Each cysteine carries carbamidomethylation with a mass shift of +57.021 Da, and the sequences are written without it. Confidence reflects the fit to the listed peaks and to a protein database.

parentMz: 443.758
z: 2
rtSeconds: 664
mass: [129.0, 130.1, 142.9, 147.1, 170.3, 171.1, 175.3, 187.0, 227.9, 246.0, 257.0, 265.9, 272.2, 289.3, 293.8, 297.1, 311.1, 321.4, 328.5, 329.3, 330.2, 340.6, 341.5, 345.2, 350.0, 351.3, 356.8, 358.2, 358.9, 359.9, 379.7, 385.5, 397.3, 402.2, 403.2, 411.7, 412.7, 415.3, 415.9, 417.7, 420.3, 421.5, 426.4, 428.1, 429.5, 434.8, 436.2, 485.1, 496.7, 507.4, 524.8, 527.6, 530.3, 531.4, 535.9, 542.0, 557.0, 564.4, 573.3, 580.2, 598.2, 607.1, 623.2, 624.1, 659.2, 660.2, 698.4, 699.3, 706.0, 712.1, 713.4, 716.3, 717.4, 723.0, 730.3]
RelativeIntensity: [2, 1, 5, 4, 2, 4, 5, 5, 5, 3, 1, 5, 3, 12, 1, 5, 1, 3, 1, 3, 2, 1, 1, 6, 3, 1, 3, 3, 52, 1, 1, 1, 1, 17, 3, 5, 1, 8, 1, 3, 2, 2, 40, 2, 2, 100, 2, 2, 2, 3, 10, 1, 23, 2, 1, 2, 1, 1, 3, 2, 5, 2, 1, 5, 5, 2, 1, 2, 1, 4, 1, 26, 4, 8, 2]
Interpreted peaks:
434.8 → prec-H2O++
358.9 → y6++
716.3 → y6
530.3 → y4
402.2 → y3
289.3 → y2
415.3 → y7++
659.2 → y5
598.2 → b6
717.4 → y6 13C
171.1 → b2
403.2 → y3 13C
699.3 → y6-NH3
531.4 → y4 13C
485.1 → b5
660.2 → y5 13C
Rank 1: GLGEKINR (99%)
Calculated mass: 885.5032 Da; Neutral mass: 885.501 Da

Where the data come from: Proteins were subjected to digestion with trypsin. Setup: LTQ Orbitrap, CID. Fragments were measured at unit resolution, so match them within 0.5 m/z.